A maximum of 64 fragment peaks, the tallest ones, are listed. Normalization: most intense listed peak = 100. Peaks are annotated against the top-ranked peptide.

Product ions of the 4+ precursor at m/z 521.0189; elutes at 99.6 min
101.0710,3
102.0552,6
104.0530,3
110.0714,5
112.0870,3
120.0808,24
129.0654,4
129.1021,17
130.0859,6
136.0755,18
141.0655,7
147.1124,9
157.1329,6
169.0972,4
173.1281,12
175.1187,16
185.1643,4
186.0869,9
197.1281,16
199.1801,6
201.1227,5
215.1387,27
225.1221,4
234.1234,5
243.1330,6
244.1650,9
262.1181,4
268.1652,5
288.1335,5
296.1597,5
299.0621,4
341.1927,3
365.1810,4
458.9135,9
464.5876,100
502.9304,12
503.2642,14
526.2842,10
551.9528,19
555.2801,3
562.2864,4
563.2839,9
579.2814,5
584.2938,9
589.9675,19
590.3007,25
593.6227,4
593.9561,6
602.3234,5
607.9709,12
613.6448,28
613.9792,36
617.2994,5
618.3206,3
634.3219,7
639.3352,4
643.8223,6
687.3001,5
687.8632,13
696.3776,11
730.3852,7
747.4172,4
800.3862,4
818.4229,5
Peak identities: y1 +R (175.1187); y10 2+ (526.2842); y13 2+ +PSR (696.3776); y13 3+ (464.5876); y14 3+ +D (502.9304); y15 3+ +F (551.9528); y16 3+ +N (589.9675); y17 3+ +A (613.6448); b2 +EL (243.1330); y12-NH3 2+ (639.3352); y13-NH3 2+ (687.8632); y15-H2O 2+ (818.4229); b2-H2O (225.1221); b3-H2O (296.1597); a1 (102.0552); a2 (215.1387); internal AN (186.0869); internal NF-CO (234.1234); internal NF (262.1181); internal PSR (341.1927); immonium R-NH3 (112.0870); immonium F (120.0808); y14 3+ iso1 (503.2642); y16 3+ iso1 (590.3007); y17 3+ iso1 (613.9792)
Assignment: ELANFDPSRPGPPSGRVER, probability 90%
Error: +0.7 ppm
Explained intensity: 61%
Protein match: Lipolysis-stimulated lipoprotein receptor (LSR, Q86X29)
Residues: 411-429
Species: Homo sapiens
Observed mass: 2080.046 Da

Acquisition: This sample is of Homo sapiens origin. Sample conditions: material: cell line; strain: OVCA433. The digest was prepared with trypsin. Fragmented by HCD.